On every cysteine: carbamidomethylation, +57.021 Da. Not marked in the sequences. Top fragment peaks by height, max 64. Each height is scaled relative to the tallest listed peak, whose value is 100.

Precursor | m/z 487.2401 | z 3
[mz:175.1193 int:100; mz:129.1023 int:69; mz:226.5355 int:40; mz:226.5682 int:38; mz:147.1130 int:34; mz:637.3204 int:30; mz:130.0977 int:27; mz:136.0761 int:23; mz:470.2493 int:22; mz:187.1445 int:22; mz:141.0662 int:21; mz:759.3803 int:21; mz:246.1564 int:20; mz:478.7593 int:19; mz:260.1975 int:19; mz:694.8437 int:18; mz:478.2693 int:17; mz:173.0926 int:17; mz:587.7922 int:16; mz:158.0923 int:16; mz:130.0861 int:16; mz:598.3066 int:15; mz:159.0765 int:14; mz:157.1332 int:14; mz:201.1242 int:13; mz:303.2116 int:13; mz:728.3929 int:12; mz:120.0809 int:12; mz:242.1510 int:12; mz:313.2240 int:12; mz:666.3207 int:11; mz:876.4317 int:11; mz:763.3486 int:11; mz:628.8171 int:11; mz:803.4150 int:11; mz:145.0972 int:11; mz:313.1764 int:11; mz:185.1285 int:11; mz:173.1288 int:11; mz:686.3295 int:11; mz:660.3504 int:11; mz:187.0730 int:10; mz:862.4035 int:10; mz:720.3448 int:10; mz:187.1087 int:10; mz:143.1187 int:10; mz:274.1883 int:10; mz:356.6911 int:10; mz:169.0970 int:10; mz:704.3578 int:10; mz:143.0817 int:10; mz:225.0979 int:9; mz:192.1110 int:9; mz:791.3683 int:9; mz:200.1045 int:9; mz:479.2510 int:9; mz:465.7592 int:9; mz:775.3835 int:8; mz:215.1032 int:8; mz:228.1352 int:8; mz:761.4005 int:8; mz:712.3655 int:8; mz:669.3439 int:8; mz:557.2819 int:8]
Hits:
* ADVDRYAAQSHAR - 0.99
Formula: C60H94N22O21; Monoisotopic mass: 1458.6964 Da; Precursor mass error: +1.4 ppm; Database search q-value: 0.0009; Measured neutral mass: 1458.698 Da; Residues the ladder does not order: D4-Y6
Fragment ions:
y1+: 175.1193
y2+: 246.1564
y3++: 192.1110
y4+: 470.2493
y5+: 598.3066
y6+: 669.3439
y10++: 587.7922
y11++: 637.3204
y12++: 694.8437
b2+: 187.0730
b6+: 720.3448
b7+: 791.3683
b8+: 862.4035
y1-NH3+: 158.0923
y11-NH3++: 628.8171
y12-NH3++: 686.3295
a2+: 159.0765
imm(Y): 136.0761

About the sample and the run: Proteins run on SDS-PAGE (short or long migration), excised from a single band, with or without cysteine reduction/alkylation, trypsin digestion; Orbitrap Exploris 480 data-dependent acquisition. Sample details: material: tomb wall material. Digestion was done with trypsin. Acquisition details: instrument Orbitrap Exploris 480, fragmentation HCD.